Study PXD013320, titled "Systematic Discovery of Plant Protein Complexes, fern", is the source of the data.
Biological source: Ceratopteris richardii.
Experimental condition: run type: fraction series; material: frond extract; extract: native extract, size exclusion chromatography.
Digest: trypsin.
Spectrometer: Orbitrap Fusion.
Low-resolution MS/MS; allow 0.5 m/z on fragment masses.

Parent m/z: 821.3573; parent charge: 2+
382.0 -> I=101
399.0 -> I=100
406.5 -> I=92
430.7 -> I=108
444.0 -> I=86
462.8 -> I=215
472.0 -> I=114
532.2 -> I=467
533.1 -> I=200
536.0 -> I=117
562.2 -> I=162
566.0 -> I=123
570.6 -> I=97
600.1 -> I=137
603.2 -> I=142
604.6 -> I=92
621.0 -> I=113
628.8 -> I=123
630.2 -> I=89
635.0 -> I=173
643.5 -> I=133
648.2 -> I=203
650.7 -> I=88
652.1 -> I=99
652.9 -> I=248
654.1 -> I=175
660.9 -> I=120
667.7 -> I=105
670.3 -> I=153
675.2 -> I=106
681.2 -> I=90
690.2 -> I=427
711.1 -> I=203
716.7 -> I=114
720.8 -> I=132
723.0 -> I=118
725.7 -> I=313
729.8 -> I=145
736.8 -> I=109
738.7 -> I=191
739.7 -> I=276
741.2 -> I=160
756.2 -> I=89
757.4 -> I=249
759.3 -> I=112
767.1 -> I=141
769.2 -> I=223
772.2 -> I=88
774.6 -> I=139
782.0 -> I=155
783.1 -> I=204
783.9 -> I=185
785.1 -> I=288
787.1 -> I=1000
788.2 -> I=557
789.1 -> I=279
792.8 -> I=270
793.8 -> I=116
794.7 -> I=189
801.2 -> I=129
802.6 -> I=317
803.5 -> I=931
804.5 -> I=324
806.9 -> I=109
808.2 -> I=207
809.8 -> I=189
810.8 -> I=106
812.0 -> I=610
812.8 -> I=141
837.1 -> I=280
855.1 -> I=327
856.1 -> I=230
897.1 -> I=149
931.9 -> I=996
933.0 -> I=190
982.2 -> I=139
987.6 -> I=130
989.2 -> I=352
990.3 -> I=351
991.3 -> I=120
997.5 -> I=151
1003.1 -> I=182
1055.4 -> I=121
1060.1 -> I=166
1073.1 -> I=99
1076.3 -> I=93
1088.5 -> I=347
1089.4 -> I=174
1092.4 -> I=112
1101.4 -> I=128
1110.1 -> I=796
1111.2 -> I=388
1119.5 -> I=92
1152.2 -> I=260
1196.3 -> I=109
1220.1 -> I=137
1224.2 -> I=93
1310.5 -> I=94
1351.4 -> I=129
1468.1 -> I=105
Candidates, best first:
1) SSEDAYSDPGTPM[+15.9949]LR (prob. 99%)
PTMs: oxidation on M13
Mass error: +0.7 ppm
Intensity explained: 31%
Cleavages seen: 5 of 14
Organism: Ceratopteris richardii
Order not fixed by the main ion series: S1-A5, S7-D8, G10-T11, P12-R15
Peaks accounted for: y4 at 532.2; y6 at 690.2; y7 at 787.1; y9 at 989.2; y10 at 1152.2; b6 at 652.9; b8 at 855.1; b11 at 1110.1; b5-H2O at 472.0; b6-H2O at 635.0; b8-H2O at 837.1; p-H2O 2+ at 812.0; y4 13C at 533.1; y7 13C at 788.2; b8 13C at 856.1; b11 13C at 1111.2